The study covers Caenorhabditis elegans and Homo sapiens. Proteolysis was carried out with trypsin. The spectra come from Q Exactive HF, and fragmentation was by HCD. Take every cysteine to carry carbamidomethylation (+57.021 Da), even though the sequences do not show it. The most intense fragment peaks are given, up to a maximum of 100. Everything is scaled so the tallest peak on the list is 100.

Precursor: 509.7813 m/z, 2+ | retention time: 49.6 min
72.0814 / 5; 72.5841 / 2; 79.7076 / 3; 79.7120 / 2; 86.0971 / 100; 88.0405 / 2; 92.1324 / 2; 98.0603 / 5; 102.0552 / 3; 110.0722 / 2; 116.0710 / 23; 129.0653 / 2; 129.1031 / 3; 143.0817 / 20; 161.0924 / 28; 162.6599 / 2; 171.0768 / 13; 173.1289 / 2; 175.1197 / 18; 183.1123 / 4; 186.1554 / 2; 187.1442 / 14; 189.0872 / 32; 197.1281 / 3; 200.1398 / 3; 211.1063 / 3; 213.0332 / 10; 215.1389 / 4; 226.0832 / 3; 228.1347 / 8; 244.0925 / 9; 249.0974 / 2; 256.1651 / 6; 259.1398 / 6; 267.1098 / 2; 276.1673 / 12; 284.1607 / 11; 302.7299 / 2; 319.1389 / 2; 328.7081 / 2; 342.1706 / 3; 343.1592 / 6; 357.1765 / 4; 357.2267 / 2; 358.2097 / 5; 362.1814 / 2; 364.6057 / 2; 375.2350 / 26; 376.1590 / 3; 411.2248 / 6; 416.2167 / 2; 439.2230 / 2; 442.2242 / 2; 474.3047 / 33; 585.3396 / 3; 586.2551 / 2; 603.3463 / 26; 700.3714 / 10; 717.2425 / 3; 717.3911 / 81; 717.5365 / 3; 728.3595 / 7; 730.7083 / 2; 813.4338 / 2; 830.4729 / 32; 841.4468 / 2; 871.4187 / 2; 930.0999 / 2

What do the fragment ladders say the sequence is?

The 2+ precursor at m/z 509.7813 corresponds to a neutral mass of 1017.548 Da.

From the C-terminus, the y series, with water plus one proton (19.018) as its origin:
y1 175.1197: +156.1019 = R
y2 276.1673: +101.0476 = T
y3 375.2350: +99.0677 = V
y4 474.3047: +99.0697 = V
y5 603.3463: +129.0416 = E
y6 717.3911: +114.0448 = N
y7 830.4729: +113.0818 = L/I
How far from the last y ion to MH+? 188.08 = a gap that could be S + T

b series | from N-terminus | start H+ (1.007):
b2 189.0872: +188.0799 = a gap that could be G + M, or S + T
b4 416.2167: +227.1295 = a gap that could be A + R, or L/I + N, or Q + V

Putting the steps together: <gap 188.0799>LNEVVTR. This is not a full sequence. L = Leu or Ile.

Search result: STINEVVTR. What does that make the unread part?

188.0799: ST, 188.080 by calculation
The peptide's calculated mass is 1017.545 Da.

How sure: almost certain
What each peak is:
y1: 175.1197
y2: 276.1673
y3: 375.2350
y4: 474.3047
y5: 603.3463
y6: 717.3911
y7: 830.4729
b2: 189.0872
b4: 416.2167
y2-NH3: 259.1398
y3-H2O: 357.2267
y3-NH3: 358.2097
y5-H2O: 585.3396
y6-NH3: 700.3714
b2-H2O: 171.0768
b3-H2O: 284.1607
a2: 161.0924
TI-CO internal: 187.1442
TI-H2O internal: 197.1281
IN-CO internal: 200.1398
TI internal: 215.1389
NE-H2O internal: 226.0832
IN internal: 228.1347
NE internal: 244.0925
NEV internal: 343.1592
INE internal: 357.1765
Imm-V: 72.0814
Imm-L/I: 86.0971
Imm-E: 102.0552